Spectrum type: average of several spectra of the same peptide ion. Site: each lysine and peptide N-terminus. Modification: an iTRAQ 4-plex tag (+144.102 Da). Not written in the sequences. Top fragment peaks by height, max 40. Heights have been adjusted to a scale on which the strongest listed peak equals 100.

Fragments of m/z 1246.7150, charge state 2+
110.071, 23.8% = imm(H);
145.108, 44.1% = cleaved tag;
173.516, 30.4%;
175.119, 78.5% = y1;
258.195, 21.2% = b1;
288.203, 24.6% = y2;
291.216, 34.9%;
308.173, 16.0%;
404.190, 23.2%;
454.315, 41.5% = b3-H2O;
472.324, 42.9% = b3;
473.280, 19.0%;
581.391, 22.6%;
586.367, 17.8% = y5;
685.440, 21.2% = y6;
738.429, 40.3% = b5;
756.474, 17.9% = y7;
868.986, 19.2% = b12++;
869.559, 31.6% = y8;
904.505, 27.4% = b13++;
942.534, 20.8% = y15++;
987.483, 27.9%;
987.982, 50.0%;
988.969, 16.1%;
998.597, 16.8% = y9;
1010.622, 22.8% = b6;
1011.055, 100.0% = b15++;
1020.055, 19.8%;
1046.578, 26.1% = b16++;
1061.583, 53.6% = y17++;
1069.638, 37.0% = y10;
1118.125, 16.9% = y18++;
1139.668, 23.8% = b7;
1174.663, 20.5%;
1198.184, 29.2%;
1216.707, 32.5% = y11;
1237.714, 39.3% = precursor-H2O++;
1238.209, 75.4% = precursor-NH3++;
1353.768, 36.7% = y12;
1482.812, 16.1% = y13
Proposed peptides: {"LLTHEKEHFAELAVNAILR": "confident, 99%"}
Formula: C108[13C]6H186N30[15N]2O30
Monoisotopic mass: 2491.4155 Da
Intensity explained: 76%
Order taken from the database: none

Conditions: This one is from Plasmodium falciparum. Fragmentation | HCD.